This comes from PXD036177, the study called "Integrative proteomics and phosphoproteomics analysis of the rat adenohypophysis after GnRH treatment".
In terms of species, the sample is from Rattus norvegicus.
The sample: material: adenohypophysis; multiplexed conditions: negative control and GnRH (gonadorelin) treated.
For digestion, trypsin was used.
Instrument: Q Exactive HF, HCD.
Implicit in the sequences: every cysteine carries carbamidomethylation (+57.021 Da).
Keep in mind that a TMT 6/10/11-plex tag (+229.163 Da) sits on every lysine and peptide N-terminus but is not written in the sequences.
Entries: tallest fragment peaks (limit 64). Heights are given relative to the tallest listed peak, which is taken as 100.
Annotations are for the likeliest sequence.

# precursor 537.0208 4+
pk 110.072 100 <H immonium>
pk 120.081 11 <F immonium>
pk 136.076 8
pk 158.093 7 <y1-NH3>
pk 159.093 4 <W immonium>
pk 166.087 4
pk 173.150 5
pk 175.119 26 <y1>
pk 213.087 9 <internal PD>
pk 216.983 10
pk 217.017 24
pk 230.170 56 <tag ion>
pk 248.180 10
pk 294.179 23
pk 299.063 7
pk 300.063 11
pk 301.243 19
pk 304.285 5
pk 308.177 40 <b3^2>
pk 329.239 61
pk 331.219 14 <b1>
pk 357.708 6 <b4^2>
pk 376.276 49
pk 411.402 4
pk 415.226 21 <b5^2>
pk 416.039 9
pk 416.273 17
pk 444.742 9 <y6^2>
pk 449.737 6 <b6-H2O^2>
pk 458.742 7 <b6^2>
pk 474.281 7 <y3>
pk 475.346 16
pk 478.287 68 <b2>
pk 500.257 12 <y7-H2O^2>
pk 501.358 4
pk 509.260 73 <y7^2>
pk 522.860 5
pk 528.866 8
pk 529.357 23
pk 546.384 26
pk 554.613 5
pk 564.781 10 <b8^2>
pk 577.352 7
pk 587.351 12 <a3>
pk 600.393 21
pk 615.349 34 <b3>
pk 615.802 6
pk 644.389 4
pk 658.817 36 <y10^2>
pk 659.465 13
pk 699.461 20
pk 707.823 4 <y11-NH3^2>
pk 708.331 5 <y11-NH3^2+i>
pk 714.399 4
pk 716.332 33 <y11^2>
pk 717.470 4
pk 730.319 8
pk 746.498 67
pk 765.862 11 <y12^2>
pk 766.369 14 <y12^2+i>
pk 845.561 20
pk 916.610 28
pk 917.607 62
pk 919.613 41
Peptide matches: {"TFHVDSPDEREEWIR": "high"}
Modified residues: only the fixed ones | Bonds covered: 10 of 14 | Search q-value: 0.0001 | From protein: RAC-beta serine/threonine-protein kinase (Akt2, P47197) | Protein's organism: Rattus norvegicus | Observed mass: 2144.054 Da